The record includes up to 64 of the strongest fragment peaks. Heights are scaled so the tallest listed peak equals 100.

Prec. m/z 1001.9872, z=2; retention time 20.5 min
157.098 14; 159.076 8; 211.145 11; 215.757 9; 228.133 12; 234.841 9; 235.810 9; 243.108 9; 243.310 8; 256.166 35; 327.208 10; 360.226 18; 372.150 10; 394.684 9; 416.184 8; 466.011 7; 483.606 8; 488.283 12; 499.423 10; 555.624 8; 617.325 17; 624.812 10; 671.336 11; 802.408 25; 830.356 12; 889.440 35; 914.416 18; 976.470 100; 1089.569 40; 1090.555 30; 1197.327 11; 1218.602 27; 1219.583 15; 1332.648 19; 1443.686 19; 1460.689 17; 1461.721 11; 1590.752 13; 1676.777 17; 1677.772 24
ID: VGVASEQNEISSGQEQNVK
Match probability: 99%
Calculated monoisotopic mass: 2001.9603 Da
Intensity explained: 72%
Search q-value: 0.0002
Measured neutral mass: 2001.960 Da
Order taken from the database: V1-G2, S5-E6, G13-Q14, N17-K19
Annotation: 360.226 = y(3), 488.283 = y(4), 617.325 = y(5), 802.408 = y(7), 889.440 = y(8), 976.470 = y(9), 1089.569 = y(10), 1218.602 = y(11), 1332.648 = y(12), 1460.689 = y(13), 1676.777 = y(15), 157.098 = b(2), 256.166 = b(3), 327.208 = b(4), 671.336 = b(7), 914.416 = b(9), 1443.686 = y(13)-17, 159.076 = AS internal, 228.133 = GVA internal, 243.108 = QN internal, 372.150 = EQN internal, 1677.772 = y(15) M+1

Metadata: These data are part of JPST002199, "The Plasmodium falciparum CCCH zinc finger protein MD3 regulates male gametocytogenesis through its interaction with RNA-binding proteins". The study asks how the CCCH zinc finger protein MD3 controls male gametocyte development in Plasmodium falciparum. Proximity labelling (BioID) of MD3 in gametocytes, followed by mass spectrometry of the biotinylated proteins, was used to map its interaction network. Proteins were proteolysed with trypsin. Precursors were fragmented using HCD.